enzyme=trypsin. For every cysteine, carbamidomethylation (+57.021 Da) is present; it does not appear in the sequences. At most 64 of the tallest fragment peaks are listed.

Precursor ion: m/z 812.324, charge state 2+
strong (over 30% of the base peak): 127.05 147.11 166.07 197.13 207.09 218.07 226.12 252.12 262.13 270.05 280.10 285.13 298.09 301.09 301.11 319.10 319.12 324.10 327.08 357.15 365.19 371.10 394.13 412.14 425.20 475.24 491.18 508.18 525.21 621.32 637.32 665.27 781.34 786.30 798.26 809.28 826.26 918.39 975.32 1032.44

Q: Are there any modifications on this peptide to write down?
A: No, nothing to report.

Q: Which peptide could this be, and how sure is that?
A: CGTCLNHCPVYDK
Match confidence: strong

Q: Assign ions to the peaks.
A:
mz,ion
147.11,y1
262.13,y2
425.20,y3
621.32,y5
781.34,y6
918.39,y7
1032.44,y8
319.10,b3
301.09,b3-H2O
826.26,b7-NH3
357.15,internal CPV
365.19,internal LNH
525.21,internal CLNH

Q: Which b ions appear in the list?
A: b3.